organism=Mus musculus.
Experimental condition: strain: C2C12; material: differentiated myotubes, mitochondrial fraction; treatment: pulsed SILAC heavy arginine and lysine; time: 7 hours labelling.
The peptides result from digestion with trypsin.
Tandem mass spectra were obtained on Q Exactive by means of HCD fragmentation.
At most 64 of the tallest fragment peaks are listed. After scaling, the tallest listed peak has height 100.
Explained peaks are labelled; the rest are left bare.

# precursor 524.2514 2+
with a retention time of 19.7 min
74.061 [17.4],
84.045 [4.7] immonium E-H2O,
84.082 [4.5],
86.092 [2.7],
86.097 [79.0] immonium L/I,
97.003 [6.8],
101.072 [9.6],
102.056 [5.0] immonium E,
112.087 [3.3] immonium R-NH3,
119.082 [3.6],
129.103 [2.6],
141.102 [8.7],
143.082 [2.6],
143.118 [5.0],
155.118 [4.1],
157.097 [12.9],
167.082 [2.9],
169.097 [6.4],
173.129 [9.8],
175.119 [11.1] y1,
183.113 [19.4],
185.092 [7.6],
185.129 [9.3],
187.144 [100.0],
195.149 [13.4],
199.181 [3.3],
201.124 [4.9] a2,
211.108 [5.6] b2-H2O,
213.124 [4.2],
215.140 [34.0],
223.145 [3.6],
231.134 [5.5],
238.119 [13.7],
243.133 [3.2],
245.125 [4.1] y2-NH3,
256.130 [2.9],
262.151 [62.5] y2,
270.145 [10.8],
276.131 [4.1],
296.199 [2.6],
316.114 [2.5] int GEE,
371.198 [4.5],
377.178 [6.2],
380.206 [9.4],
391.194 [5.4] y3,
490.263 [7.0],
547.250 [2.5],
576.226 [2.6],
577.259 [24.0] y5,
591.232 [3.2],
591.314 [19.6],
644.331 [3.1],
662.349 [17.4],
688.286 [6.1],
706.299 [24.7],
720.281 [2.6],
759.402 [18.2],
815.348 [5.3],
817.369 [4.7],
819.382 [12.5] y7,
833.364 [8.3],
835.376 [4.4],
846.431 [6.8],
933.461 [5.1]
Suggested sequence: IDELGEESR, probability 65% or IDLEGEESR, probability 30%
These differ by one swap of neighbours.
Neutral mass: 1046.488 Da